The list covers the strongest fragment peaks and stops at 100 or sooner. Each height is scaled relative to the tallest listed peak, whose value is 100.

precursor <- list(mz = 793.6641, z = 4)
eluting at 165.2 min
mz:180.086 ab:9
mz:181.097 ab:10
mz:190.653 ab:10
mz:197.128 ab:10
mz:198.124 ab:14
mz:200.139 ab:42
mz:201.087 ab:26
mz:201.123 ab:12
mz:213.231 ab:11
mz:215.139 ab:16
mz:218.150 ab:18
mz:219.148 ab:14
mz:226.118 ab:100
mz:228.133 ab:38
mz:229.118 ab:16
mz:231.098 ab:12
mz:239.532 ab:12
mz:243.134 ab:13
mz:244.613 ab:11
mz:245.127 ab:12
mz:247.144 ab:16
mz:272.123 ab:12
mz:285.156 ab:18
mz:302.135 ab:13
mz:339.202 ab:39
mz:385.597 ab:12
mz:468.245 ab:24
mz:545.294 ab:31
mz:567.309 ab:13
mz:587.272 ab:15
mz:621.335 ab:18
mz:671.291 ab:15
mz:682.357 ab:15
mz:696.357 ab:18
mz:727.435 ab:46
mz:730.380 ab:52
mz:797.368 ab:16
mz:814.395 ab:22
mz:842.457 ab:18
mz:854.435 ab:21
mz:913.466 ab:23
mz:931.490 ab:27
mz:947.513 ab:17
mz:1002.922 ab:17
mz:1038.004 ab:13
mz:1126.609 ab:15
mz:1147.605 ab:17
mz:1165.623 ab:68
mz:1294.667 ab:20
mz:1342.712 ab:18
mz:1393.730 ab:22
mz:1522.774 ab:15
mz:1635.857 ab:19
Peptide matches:
1. NLGVTEAEIAAELPQIEVEPTLTAHPTEAK (high)
Modifications: none
Calculated mass: 3170.6347 Da
Matched intensity: 46%
Bond coverage: 12 of 29
Organism: Chlorobaculum tepidum
Residues the ladder does not order: N1-L2, V4-E8, I9-Q15, P20-L22, T23-A24, P26-E28, A29-K30
Peak assignments:
mz,ion
200.139,a(2)
201.123,y(2)-NH3
218.150,y(2)
228.133,b(2)
272.123,internal-AAE
285.156,b(3)
302.135,internal-TEA
339.202,internal-LPQ
468.245,b(5)-NH3
545.294,y(5)
621.335,internal-PTLTAH
682.357,y(6)
696.357,internal-PQIEVE
797.368,b(8)-NH3
814.395,b(8)
854.435,y(8)
1147.605,y(11)-H2O
1165.623,y(11)
1294.667,y(12)
1393.730,y(13)
1522.774,y(14)
1635.857,y(15)

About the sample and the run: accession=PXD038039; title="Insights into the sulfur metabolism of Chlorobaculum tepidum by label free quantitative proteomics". Material from Chlorobaculum tepidum TLS was analysed. Recorded for this sample: material: whole cell lysate; time: 40 hours post incubation. Protein cleavage by trypsin. MS/MS fragmentation: HCD.